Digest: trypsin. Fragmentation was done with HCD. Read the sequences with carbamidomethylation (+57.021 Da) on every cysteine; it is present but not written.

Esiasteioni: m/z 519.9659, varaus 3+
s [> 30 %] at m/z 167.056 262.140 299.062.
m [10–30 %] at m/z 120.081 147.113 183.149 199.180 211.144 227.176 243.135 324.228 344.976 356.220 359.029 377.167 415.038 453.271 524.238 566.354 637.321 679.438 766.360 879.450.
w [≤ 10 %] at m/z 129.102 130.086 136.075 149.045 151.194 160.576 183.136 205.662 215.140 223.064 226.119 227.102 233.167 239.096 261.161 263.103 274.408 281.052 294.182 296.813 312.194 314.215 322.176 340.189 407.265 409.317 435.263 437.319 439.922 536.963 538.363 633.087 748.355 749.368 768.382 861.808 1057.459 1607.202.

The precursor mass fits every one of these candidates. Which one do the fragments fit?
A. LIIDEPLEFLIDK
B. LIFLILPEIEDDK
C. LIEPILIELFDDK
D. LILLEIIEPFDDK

C (LIEPILIELFDDK). b and y ions matched in the spectrum: 3 for A, 4 for B, 12 for C and 5 for D.

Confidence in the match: high, 99%
Peak labels: 120.081 imm F, 129.102 y1-H2O+, 130.086 y1-NH3+, 147.113 y1+, 183.149 internal PI-CO, 199.180 a2+, 211.144 internal PI, 215.140 internal IE-CO, 227.102 internal EP, 227.176 b2+, 233.167 internal LF-CO, 243.135 internal IE, 261.161 internal LF, 262.140 y2+, 263.103 internal FD, 322.176 internal IEP-H2O, 324.228 internal PIL, 340.189 internal IEP, 356.220 b3+, 377.167 y3+, 435.263 b4-H2O+, 453.271 b4+, 524.238 y4+, 538.363 a5+, 566.354 b5+, 637.321 y5+, 679.438 b6+, 748.355 y6-H2O+, 766.360 y6+, 879.450 y7+